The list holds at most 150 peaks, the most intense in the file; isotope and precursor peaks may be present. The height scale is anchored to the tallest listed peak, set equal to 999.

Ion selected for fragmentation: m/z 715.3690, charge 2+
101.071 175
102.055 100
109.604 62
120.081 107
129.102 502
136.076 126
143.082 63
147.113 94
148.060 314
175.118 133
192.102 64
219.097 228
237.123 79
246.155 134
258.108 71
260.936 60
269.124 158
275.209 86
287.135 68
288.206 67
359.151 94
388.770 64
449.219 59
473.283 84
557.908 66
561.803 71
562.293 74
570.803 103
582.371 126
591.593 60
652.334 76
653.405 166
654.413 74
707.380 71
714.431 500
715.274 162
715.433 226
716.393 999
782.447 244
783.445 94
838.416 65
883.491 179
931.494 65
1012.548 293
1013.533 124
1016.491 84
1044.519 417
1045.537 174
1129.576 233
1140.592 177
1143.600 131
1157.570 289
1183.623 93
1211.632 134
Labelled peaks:
148.06	y1 +E
219.10	y2 +A
582.37	b5
653.41	b6 +A
782.45	b7 +E
883.49	b8 +T
1012.55	b9 +E
1140.59	b10 +Q
570.80	b10 2+
1211.63	b11 +A
561.80	b10-H2O 2+
562.29	b10-NH3 2+
101.07	imm(Q)
102.06	imm(E)
654.41	b6 isotope
783.45	b7 isotope
Best hit: VNRVLAETEQAAE, probability 0.99
Theoretical neutral mass: 1428.7209 Da | Cleavages seen: 8 of 12

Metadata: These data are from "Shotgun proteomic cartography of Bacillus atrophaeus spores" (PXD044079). Sample from Bacillus atrophaeus ATCC 9372. Experimental condition: strain: ATCC 9372; material: spores; extract: SDS-PAGE single band, trypsin digest. Cleaved with trypsin. Mass spectrometer used: Q Exactive HF.